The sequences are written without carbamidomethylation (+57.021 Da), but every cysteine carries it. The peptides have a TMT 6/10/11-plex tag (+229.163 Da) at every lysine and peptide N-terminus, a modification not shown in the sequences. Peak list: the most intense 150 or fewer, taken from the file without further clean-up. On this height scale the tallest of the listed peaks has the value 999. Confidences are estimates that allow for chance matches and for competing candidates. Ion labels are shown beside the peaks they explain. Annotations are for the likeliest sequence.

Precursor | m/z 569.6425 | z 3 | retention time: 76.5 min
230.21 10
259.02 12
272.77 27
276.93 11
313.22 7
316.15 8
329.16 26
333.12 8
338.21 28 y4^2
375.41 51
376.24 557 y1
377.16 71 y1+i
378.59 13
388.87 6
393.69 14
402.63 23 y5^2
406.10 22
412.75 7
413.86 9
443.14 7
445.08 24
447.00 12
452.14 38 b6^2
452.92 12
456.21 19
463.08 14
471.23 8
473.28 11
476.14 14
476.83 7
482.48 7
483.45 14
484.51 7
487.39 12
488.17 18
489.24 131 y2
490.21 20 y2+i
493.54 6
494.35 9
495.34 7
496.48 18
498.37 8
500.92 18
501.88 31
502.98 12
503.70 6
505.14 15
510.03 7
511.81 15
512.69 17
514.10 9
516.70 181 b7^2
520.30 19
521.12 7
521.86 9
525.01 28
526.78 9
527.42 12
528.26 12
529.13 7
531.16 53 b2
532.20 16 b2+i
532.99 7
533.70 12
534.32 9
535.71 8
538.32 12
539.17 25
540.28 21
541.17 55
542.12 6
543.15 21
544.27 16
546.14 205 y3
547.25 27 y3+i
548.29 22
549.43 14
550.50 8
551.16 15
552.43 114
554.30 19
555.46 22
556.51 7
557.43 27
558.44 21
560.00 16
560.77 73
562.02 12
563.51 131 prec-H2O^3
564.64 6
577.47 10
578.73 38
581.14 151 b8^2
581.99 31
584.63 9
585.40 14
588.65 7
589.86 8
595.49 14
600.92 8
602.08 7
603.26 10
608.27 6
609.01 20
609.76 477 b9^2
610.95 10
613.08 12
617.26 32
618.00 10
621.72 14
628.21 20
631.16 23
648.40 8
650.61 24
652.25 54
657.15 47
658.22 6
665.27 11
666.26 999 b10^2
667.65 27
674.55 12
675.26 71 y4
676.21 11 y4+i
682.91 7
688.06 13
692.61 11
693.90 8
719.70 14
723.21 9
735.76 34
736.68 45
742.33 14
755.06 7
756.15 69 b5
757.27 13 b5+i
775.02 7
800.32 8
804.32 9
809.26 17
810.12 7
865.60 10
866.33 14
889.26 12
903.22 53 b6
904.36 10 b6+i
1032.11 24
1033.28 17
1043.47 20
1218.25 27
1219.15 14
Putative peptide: DWPGAFEEGLK
Reliability: 99%
Modified residues: only the fixed ones
Formula: C74[13C]8H121N15[15N]2O22
Precursor error: -1.4 ppm
Cleavages seen: 7 of 10
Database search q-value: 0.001
Protein: PEX5-related protein (Pex5l, Q8C437)
Residues: 266-276
Species: Mus musculus
Measured neutral mass: 1705.906 Da

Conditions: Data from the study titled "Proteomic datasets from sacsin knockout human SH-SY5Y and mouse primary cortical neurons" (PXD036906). The biological material was derived from Mus musculus. The digest was prepared with trypsin. The experiment used CID for fragmentation. Low-resolution MS/MS; allow 0.5 m/z on fragment masses.